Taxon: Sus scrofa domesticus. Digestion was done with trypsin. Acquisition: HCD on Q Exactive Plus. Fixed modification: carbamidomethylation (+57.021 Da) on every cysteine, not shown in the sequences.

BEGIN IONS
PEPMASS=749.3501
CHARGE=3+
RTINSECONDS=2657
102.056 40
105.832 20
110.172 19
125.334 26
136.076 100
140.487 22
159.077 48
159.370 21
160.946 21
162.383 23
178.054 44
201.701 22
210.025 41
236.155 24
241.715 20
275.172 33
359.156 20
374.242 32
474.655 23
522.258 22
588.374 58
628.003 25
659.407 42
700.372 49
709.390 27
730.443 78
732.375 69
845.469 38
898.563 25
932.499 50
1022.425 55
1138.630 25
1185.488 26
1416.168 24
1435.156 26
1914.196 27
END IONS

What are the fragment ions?
y2 at 275.172, y3 at 374.242, y5 at 588.374, y6 at 659.407, y7 at 730.443, y8 at 845.469, y9 at 932.499, b2 at 159.077, b10 at 1022.425, b11 at 1185.488, DAAT internal at 359.156, immonium E at 102.056, immonium Y at 136.076

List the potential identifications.
TGSTSSKEEDYESDAATIVQK [99%]

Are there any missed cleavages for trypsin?
Missed cleavages: 1; C-terminal to K7.